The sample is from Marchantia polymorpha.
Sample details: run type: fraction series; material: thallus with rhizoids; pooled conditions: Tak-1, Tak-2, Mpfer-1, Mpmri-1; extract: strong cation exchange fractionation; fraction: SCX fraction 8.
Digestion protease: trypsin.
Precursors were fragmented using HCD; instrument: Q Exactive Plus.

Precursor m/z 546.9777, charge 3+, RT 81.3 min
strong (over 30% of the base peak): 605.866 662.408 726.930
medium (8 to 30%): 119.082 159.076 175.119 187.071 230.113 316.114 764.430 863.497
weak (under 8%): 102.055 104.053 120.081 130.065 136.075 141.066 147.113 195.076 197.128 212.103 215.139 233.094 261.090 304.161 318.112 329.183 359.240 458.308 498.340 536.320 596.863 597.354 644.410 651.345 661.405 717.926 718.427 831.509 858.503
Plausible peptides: {"DAELPVRVDSVVALR": 0.99}
Modified residues: none
Molecular formula: C71H123N21O23
Calculated mass: 1637.9101 Da
Error: +0.7 ppm
Observed mass: 1637.911 Da
Residues whose order the peaks leave open: D1-A2, P5-R7, V8-D9, S10-V11, A13-L14
Fragment annotation: 102.055 [imm(E)] | 159.076 [a2] | 175.119 [y1] | 187.071 [b2] | 197.128 [int. PV] | 316.114 [b3] | 359.240 [y3] | 458.308 [y4] | 596.863 [y11-H2O++] | 597.354 [y11-NH3++] | 605.866 [y11++] | 644.410 [y6] | 662.408 [y12++] | 717.926 [y13-H2O++] | 718.427 [y13-H2O++ iso1] | 726.930 [y13++] | 858.503 [y8]
Probable co-eluting peptide: TQVLDLFTR (2+), giving 230.113 [b2] | 329.183 [b3] | 536.320 [y4] | 651.345 [y5] | 764.430 [y6] | 863.497 [y7]